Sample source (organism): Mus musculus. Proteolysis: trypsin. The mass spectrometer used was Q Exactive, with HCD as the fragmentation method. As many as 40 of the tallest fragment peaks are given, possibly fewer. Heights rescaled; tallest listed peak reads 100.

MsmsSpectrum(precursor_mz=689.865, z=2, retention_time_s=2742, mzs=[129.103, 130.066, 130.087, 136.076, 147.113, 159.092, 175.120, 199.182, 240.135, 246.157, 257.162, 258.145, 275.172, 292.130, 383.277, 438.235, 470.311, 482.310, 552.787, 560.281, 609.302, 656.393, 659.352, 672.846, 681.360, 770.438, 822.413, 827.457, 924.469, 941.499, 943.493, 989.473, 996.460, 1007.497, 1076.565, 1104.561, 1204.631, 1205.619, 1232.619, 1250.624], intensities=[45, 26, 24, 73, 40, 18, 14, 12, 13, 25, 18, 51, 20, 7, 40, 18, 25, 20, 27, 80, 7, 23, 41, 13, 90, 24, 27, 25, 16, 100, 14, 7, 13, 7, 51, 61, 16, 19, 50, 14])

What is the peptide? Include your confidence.
1. RLISWNGNYQK 0.99

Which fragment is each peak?
* 129.103 = y1-18
* 130.087 = y1-17
* 136.076 = immonium Y
* 147.113 = y1
* 159.092 = immonium W
* 257.162 = y2-18
* 258.145 = y2-17
* 275.172 = y2
* 292.130 = int(YQ)
* 383.277 = b3
* 438.235 = y3
* 470.311 = b4
* 552.787 = b9^2
* 609.302 = y5
* 656.393 = b5
* 681.360 = p-17^2
* 770.438 = b6
* 827.457 = b7
* 924.469 = b8-17
* 941.499 = b8
* 996.460 = y8
* 1076.565 = a9
* 1104.561 = b9
* 1204.631 = y10-18
* 1232.619 = b10